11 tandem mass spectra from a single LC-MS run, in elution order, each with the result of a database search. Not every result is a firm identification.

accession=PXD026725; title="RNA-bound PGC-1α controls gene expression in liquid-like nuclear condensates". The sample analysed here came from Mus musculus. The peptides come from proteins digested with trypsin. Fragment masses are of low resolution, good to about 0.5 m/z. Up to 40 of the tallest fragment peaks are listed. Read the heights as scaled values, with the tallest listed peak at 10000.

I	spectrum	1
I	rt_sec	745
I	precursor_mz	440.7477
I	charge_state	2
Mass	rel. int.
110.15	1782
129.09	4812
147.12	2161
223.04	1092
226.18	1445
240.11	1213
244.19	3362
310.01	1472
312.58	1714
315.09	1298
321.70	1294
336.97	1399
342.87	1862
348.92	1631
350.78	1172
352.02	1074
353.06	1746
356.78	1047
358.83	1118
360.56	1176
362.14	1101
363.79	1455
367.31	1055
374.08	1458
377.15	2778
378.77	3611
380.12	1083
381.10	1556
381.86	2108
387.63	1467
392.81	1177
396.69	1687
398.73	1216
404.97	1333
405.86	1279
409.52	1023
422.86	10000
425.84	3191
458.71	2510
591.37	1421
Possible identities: unknown

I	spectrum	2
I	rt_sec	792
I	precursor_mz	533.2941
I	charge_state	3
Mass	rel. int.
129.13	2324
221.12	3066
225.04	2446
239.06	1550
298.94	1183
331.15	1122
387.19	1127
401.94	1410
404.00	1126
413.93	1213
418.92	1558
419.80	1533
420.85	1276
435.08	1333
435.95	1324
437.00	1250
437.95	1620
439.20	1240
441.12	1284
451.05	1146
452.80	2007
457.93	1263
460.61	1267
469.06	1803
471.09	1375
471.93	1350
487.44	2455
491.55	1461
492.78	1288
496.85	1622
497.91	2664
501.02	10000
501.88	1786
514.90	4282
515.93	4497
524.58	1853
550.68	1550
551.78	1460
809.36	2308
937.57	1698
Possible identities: unknown

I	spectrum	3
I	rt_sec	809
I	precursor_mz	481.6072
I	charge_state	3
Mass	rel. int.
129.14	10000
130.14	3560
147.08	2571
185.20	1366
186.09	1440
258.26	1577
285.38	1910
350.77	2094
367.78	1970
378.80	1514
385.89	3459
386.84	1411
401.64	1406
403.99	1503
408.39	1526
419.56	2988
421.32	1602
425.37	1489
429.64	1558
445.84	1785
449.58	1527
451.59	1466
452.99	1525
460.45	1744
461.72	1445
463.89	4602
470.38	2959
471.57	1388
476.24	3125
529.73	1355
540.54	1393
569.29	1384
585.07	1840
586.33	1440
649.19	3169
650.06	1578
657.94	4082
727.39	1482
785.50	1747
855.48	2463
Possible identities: no confident match

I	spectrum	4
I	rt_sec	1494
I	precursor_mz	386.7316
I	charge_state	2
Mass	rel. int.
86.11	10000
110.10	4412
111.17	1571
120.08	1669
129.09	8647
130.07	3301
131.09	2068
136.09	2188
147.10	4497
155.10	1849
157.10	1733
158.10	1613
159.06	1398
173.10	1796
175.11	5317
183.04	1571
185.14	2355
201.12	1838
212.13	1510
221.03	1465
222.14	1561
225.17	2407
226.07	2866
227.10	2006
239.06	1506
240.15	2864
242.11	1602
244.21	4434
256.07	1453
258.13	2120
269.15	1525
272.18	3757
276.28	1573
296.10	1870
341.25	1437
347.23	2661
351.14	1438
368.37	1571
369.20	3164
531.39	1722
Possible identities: {"LQAIAEK": "more likely than not"}
Annotated peaks: 129.09 y1-H2O | 147.10 y1 | 225.17 b2-NH3 | 242.11 b2 | 258.13 y2-H2O | 276.28 y2 | 296.10 b3-NH3 | 347.23 y3 | 531.39 y5

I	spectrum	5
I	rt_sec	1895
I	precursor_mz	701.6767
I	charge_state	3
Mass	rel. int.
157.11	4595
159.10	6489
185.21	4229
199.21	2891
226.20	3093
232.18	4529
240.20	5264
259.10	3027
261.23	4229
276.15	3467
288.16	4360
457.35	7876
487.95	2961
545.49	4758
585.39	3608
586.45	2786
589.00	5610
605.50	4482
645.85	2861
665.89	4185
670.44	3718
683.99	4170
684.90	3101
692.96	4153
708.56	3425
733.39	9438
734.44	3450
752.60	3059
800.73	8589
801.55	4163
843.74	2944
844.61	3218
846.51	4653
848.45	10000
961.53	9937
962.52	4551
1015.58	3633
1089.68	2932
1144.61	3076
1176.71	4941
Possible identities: {"SAEESPSGTLEATEKEPVNK": "almost certain"}
Molecular formula: C87H143N23O37
Calculated mass: 2102.0015 Da
Bond coverage: 9 of 19
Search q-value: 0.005
Residues the ladder does not order: S1-A2, E4-S5, P6-S7, G8-T9, A12-E16, P17-V18, N19-K20
Annotated peaks: 159.10 b2 | 261.23 y2 | 288.16 b3 | 457.35 y4 | 708.56 y13^2+ | 800.73 y15^2+ | 843.74 y16^2+ or y7 | 846.51 b9 | 1015.58 y9 | 1144.61 y10

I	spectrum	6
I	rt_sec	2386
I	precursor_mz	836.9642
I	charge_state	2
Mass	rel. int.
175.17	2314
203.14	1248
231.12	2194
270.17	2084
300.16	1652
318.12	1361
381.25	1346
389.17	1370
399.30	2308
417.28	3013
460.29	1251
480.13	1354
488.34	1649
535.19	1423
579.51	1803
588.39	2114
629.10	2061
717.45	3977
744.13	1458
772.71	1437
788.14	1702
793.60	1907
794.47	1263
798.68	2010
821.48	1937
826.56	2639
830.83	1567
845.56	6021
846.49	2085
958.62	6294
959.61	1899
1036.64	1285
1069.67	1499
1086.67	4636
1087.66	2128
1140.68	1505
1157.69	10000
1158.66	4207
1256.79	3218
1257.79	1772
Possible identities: not identified

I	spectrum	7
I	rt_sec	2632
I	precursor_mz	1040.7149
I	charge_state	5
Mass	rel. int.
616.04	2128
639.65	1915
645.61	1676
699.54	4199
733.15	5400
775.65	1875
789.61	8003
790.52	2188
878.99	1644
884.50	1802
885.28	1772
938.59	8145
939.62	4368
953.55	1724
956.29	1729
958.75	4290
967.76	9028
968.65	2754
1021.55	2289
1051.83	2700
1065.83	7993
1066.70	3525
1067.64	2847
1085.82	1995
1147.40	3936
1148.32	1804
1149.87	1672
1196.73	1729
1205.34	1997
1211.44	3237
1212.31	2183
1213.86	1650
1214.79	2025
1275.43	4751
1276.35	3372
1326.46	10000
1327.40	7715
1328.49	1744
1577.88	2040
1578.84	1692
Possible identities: none found

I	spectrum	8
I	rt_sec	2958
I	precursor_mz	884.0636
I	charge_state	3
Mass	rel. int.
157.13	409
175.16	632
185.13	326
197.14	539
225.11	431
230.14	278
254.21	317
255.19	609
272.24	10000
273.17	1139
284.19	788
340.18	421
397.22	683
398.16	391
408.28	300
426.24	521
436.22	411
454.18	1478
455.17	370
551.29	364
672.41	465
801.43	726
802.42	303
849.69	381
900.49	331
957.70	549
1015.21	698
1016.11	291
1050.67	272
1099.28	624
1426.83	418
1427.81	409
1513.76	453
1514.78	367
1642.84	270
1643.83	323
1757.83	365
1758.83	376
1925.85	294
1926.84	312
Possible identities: no reliable match

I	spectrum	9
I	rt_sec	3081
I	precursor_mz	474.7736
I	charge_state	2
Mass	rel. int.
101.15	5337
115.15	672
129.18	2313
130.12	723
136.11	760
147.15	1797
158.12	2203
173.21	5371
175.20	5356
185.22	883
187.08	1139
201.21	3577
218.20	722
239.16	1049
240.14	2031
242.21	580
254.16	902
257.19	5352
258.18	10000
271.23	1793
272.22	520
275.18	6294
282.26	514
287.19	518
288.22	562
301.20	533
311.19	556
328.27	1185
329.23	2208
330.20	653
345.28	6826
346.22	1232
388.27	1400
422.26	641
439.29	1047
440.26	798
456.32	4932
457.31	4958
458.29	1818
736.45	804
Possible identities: no peptide assigned

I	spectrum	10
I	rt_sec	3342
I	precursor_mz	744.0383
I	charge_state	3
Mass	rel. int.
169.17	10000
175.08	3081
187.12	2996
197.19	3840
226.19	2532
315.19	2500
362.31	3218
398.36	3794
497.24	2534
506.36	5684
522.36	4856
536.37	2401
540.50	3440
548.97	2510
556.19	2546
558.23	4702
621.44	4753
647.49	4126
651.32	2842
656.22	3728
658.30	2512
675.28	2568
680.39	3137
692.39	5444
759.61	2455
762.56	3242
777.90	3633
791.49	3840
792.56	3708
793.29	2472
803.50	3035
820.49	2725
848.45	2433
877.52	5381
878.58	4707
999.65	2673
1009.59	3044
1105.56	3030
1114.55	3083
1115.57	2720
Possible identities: none found

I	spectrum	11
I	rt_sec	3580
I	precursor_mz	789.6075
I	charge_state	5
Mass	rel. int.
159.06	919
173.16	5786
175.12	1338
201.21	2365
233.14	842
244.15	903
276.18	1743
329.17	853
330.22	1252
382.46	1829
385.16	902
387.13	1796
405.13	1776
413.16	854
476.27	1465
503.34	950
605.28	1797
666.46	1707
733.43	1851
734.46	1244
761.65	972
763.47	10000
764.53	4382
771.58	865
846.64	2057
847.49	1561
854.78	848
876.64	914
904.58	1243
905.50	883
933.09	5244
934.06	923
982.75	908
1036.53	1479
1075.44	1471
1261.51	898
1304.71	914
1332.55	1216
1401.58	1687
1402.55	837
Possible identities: no reliable match